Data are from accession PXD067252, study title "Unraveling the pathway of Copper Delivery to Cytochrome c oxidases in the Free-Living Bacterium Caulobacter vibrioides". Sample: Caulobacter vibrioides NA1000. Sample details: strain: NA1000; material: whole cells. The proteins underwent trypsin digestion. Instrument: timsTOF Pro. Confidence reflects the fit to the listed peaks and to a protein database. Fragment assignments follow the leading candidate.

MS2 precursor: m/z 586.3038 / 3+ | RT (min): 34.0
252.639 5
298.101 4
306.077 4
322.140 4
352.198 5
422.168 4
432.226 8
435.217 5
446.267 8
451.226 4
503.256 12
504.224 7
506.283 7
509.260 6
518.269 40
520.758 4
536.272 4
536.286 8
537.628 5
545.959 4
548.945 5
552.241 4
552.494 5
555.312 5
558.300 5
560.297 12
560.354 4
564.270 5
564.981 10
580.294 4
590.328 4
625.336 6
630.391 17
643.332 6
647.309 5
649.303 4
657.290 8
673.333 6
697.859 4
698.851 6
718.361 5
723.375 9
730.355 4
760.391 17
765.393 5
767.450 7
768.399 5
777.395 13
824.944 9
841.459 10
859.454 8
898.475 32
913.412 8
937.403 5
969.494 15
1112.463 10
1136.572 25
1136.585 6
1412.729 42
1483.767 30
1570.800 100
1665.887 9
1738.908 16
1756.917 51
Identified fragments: 446.267 y4; 504.224 b4; 506.283 y9^2; 564.270 b9^2; 630.391 y6; 767.450 y7; 1756.917 precursor
Best candidate: M[Oxidation]RAEIEPFHAIAISR (prob. 0.90)
PTMs: oxidation on M1
Molecular formula: C77H125N23O22S
Share of listed intensity explained: 14%
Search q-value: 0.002
Protein match: Aminotransferase (CCNA_02539, A0A0H3CCD5)
Location: 1-15
Species: Caulobacter vibrioides
Measured neutral mass: 1755.890 Da
Residues whose order the peaks leave open: M1-E4, I5-E6, P7-F8, A10-I11, A12-R15